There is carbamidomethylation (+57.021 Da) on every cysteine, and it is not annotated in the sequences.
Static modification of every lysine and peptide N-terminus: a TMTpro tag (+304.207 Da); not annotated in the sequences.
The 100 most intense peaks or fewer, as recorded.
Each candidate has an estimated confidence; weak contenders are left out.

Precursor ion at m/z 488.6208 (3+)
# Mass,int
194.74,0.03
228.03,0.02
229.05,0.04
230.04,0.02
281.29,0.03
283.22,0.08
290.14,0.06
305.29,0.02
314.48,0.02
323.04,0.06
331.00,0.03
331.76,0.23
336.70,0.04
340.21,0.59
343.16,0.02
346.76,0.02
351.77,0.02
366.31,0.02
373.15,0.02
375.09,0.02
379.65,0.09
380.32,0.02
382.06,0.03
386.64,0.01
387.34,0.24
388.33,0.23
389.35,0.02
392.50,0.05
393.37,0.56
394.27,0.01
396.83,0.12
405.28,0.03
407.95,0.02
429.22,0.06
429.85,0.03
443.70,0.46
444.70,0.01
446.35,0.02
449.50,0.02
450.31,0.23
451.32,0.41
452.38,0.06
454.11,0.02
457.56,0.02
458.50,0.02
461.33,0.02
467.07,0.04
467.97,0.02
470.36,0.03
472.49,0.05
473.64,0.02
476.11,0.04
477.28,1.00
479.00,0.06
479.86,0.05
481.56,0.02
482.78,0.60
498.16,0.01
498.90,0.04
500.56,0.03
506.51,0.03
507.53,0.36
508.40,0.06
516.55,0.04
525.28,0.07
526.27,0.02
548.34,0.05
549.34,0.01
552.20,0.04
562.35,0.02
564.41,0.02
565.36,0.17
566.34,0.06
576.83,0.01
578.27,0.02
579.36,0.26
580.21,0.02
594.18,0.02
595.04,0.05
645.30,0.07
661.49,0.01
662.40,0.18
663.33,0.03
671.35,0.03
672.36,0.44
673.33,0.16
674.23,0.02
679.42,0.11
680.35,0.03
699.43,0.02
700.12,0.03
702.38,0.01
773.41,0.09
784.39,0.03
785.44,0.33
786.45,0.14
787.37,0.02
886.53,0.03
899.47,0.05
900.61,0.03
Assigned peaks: 451.32 y1 +K; 565.36 y2 +N; 283.22 y2²⁺; 679.42 y3 +N; 340.21 y3²⁺; 396.83 y4²⁺ +I; 470.36 y5²⁺ +F; 525.28 b2 +GY; 672.36 b3 +F; 785.44 b4 +I; 393.37 b4²⁺; 899.47 b5 +N; 450.31 b5²⁺; 507.53 b6²⁺ +N; 548.34 y2-NH3; 662.40 y3-NH3; 482.78 prec-H2O³⁺; 452.38 y1 iso1; 526.27 b2 iso1; 549.34 y2-NH3 iso1; 566.34 y2 iso1; 663.33 y3-NH3 iso1; 673.33 b3 iso1; 680.35 y3 iso1; 786.45 b4 iso1; 900.61 b5 iso1
Rank 1: GYFINNK (confidence 99%)
Modifications: only the fixed ones | Calculated mass: 1462.8429 Da | Explained intensity: 52% | Cleavages seen: 5 of 6 | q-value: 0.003 | Protein: Junctional adhesion molecule C (JAM3, Q9BX67) | Position in protein: 270-276 | Species: Homo sapiens

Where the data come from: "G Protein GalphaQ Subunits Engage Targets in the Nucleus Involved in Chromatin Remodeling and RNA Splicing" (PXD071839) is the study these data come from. Taxonomy: Homo sapiens. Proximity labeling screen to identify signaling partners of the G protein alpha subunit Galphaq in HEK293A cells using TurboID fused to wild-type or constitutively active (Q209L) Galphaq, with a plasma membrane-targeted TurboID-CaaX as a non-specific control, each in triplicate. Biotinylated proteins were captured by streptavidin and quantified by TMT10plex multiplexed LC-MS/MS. Sample details: strain: HEK293A; material: cells; extract: streptavidin pulldown of biotinylated proteins; multiplexed conditions: Galphaq(Q209L)-TurboID, Galphaq(wild type)-TurboID, TurboID-CaaX control. enzyme=trypsin. Recorded with CID fragmentation (instrument: Orbitrap Fusion). Fragment tolerance: 0.5 m/z.